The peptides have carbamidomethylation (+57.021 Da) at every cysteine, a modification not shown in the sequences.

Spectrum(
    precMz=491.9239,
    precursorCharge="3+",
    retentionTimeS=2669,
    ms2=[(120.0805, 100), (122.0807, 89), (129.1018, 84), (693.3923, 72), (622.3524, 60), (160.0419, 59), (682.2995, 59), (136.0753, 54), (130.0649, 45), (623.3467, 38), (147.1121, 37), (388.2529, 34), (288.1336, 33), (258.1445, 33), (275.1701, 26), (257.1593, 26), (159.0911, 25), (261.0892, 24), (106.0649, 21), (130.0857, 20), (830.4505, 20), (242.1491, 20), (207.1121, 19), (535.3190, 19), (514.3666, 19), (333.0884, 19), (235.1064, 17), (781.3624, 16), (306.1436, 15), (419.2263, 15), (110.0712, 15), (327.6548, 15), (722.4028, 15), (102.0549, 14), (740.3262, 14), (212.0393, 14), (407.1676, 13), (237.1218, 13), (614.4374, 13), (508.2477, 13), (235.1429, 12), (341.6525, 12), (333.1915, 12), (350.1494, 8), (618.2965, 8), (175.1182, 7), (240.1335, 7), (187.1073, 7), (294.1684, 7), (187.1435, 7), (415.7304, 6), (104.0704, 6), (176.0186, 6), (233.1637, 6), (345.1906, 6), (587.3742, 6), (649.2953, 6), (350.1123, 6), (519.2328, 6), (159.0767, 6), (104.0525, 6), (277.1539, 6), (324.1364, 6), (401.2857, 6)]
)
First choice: M[+15.9949]KYWGVASFLQK
Confidence in the match: confident, 98%
PTMs: oxidation on M1; Molecular formula: C70H104N16O17S; Monoisotopic mass: 1472.7486 Da; Explained intensity: 59%; Bond coverage: 7 of 11; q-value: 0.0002; Protein's organism: Homo sapiens; Neutral mass: 1472.750 Da; Residues the ladder does not order: M1-G5
Peak labels:
* 104.0525 = imm M
* 120.0805 = imm F
* 129.1018 = y1-H2O
* 130.0857 = y1-NH3
* 136.0753 = imm Y
* 147.1121 = y1
* 159.0767 = internal AS
* 159.0911 = imm W
* 207.1121 = internal SF-CO
* 235.1064 = internal SF
* 242.1491 = internal LQ
* 257.1593 = y2-H2O
* 258.1445 = y2-NH3
* 275.1701 = y2
* 288.1336 = internal ASF-H2O
* 306.1436 = internal ASF
* 341.6525 = b5^2
* 350.1494 = internal YW
* 388.2529 = y3
* 407.1676 = internal YWG
* 419.2263 = internal ASFL
* 535.3190 = y4
* 618.2965 = b5-CH4SO
* 622.3524 = y5
* 682.2995 = b5
* 693.3923 = y6
* 781.3624 = b6

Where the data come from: The specimen is from Homo sapiens. Recorded for this sample: material: urine; time: within 72 hours of birth; extract: MStern Blotting tryptic digest. Enzyme: trypsin. Acquisition details: instrument Q Exactive, fragmentation HCD.